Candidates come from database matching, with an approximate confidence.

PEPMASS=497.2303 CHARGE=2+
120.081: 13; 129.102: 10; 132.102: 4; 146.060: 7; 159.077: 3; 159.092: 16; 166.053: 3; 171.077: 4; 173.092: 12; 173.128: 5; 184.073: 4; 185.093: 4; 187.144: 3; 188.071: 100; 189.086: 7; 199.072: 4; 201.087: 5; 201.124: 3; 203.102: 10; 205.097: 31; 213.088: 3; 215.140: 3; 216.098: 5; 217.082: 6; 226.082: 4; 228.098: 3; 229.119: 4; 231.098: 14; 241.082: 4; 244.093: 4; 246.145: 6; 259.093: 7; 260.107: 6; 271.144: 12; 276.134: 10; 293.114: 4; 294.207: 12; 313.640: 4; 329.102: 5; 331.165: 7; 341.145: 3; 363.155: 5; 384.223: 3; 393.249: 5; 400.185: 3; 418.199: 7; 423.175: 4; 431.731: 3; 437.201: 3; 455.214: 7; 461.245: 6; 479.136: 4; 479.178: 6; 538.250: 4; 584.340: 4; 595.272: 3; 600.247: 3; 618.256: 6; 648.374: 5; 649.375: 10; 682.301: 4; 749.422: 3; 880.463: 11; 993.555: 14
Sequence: EEITTGSAW (prob. 90%)
PTMs: none; Monoisotopic mass: 992.4451 Da; Error: +1.0 ppm; Explained intensity: 18%; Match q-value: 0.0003; Source protein: Astrocytic phosphoprotein PEA-15 (PEA15, Q15121); Organism: Homo sapiens; Measured neutral mass: 992.446 Da; Order not shown by the fragments: I3-S7
Ions assigned: [(159.092, "imm. W"), (205.097, "y1"), (231.098, "a2"), (241.082, "b2-H2O"), (259.093, "b2"), (276.134, "y2"), (455.214, "b4-H2O")]

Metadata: The sample material stems from Homo sapiens. No enzymatic digestion preceded the measurement of these peptides. The mass spectrometer was Orbitrap Ascend.